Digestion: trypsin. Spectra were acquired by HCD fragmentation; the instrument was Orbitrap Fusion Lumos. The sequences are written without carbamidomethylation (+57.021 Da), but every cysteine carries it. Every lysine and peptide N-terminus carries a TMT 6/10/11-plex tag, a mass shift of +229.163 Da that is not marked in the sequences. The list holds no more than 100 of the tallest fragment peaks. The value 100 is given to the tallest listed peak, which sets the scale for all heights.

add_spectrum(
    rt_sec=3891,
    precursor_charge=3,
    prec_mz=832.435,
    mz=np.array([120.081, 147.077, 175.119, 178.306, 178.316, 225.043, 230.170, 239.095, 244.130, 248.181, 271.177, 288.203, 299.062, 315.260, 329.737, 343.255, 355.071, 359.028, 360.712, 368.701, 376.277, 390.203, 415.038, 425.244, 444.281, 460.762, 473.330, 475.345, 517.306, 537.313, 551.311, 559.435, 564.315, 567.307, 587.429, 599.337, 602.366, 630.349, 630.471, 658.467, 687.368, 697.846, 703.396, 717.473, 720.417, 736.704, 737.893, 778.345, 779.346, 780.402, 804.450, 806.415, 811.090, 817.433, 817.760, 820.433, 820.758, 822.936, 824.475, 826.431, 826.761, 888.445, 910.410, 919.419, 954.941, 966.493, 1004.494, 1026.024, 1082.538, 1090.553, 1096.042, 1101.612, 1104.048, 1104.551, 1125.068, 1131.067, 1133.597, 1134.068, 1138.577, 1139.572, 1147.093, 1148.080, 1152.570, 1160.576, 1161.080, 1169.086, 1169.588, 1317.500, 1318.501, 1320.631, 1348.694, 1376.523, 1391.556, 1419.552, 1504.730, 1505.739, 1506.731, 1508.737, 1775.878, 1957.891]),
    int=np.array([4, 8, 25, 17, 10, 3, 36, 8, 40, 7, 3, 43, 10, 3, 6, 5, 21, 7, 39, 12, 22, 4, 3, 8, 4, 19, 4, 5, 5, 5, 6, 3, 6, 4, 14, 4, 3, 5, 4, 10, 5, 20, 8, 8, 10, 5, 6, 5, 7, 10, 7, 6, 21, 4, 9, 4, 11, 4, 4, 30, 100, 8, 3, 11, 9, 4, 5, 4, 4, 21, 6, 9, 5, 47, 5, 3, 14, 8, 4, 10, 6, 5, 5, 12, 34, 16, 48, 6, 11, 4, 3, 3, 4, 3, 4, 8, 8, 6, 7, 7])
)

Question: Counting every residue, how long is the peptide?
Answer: It has 17 residues.

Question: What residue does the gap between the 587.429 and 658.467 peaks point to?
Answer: The residue matching the gap of 71.038 is alanine (A), residue mass 71.037.

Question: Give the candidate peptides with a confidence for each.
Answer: KAPCGEGTNTWDRFELR
Estimated confidence: 99%

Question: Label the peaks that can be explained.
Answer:
826.761 parent-NH3³⁺
1104.551 b15²⁺
288.203 y2
360.712 y5²⁺
230.170 cleaved tag
826.431 parent-H2O³⁺
175.119 y1
697.846 y11²⁺
587.429 b1
919.419 y15²⁺
720.417 y5
658.467 b2
1101.612 b6
954.941 y16²⁺
888.445 b12²⁺
703.396 y5-NH3
1775.878 b12
1096.042 b15-NH3²⁺
564.315 y4
737.893 b10²⁺
551.311 b6²⁺
329.737 b2²⁺
630.349 b8²⁺
687.368 b9²⁺
1004.494 y7-NH3
1152.570 b16-NH3²⁺
1320.631 y10-NH3
966.493 b13²⁺
817.433 y6-H2O
390.203 internal FEL
120.081 Imm-F
630.471 a2
271.177 y2-NH3
559.435 a1
910.410 y15-H2O²⁺

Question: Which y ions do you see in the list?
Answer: y1, y2, y4, y5, y11, y15 and y16.

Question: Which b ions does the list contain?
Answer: b1, b2, b6, b8, b9, b10, b12, b13 and b15.